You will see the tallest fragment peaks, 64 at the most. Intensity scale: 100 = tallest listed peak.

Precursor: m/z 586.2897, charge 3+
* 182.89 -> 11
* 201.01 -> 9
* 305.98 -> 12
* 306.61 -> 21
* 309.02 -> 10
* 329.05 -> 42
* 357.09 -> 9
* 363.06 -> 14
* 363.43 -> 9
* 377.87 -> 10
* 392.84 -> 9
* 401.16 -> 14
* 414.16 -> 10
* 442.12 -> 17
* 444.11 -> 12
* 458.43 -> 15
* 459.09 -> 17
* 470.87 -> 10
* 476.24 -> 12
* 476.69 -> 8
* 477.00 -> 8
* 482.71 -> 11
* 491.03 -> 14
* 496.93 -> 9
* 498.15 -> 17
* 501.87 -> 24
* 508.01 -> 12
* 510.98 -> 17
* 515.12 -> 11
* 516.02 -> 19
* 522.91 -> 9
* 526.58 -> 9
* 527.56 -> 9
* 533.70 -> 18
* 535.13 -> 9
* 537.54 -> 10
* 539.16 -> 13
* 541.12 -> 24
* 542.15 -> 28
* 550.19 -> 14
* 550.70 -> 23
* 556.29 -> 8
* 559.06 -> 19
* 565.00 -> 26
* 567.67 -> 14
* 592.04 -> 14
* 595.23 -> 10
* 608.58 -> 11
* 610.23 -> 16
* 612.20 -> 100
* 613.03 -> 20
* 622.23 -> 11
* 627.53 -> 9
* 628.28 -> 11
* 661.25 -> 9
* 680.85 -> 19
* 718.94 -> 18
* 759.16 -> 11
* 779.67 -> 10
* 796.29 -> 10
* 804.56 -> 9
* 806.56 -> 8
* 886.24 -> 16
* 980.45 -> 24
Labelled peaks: 329.05 [y3 +GPR] | 444.11 [y4 +D] | 515.12 [y5 +A] | 612.20 [y6 +P] | 759.16 [y7 +M[Oxidation]] | 459.09 [y9++ +GT] | 608.58 [y12++ +SPD] | 357.09 [b3 +VKE] | 541.12 [b5 +AI] | 628.28 [b6 +S] | 498.15 [y5-NH3] | 595.23 [y6-NH3] | 610.23 [b6-H2O] | 613.03 [y6 M+1]
Proposed sequence: VKEAISPDGTM[Oxidation]PADGPR
Conf.: 99%
Monoisotopic mass: 1755.8461 Da
Error: +0.6 ppm
Share of listed intensity explained: 32%
Bond coverage: 9 of 16
Observed mass: 1755.847 Da

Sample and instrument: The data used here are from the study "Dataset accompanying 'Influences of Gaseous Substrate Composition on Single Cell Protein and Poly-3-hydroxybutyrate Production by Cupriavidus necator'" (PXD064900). Taxon: Cupriavidus necator H16. The sample: strain: H16 (ATCC 17699); material: cell pellet; medium: defined minimal medium DSM 55 modified. Cleaved with trypsin. Instrument of acquisition: Orbitrap Fusion Lumos. MS2 resolution: low (0.5 m/z tolerance).